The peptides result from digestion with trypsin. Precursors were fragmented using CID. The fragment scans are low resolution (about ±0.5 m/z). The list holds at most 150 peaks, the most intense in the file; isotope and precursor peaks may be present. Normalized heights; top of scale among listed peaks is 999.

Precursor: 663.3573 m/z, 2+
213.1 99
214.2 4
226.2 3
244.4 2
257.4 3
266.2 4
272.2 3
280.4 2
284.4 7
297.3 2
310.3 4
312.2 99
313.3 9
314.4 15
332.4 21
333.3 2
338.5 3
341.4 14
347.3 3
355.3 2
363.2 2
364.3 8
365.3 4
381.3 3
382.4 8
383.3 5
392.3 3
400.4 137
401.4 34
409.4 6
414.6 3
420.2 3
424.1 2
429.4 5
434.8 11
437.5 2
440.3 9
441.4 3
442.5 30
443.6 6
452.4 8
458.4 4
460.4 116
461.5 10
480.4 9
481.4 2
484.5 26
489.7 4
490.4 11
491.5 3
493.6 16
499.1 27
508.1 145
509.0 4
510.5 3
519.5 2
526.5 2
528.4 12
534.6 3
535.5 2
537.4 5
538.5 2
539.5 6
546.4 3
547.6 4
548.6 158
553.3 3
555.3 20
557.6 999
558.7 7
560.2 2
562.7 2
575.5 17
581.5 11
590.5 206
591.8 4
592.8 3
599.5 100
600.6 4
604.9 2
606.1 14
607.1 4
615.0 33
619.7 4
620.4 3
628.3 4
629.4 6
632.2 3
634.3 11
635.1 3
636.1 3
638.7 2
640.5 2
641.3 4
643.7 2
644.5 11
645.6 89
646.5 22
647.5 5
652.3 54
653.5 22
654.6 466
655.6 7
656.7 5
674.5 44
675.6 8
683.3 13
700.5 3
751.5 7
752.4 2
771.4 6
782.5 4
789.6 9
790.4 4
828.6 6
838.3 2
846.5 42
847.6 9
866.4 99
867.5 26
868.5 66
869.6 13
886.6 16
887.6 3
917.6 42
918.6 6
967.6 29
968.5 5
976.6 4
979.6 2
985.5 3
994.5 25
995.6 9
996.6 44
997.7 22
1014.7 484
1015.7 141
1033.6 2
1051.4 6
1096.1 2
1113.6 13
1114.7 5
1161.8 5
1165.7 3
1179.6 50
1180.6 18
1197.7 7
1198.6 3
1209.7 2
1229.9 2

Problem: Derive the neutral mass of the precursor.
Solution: A neutral mass of 1324.700 Da follows from (m/z − 1.00728) × 2.

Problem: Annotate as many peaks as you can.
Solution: 332.4 = y(3)+, 460.4 = y(4)+, 674.5 = y(6)+, 846.5 = y(8)+, 917.6 = y(9)+, 1014.7 = y(10)+, 508.1 = y(10)++, 557.6 = y(11)++, 615.0 = y(12)++, 213.1 = b(2)+, 312.2 = b(3)+, 652.3 = b(7)+, 866.4 = b(9)+, 994.5 = b(10)+, 1179.6 = b(12)+, 590.5 = b(12)++, 442.5 = y(4)-H2O+, 996.6 = y(10)-H2O+, 548.6 = y(11)-H2O++, 654.6 = precursor-H2O++, 443.6 = y(4)-H2O+ iso1, 461.5 = y(4)+ iso1, 653.5 = b(7)+ iso1, 675.6 = y(6)+ iso1, 847.6 = y(8)+ iso1, 867.5 = b(9)+ iso1, 918.6 = y(9)+ iso1, 995.6 = b(10)+ iso1, 997.7 = y(10)-H2O+ iso1, 1015.7 = y(10)+ iso1, 1180.6 = b(12)+ iso1

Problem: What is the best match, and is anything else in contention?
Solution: PDVPAGDVDKGKK
Confidence: 99%

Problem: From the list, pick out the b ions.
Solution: b2, b3, b7, b9, b10 and b12.

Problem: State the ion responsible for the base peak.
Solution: Identity of m/z 557.6: y(11)++ - the last 11 residues (VPAGDVDKGKK), charge 2+.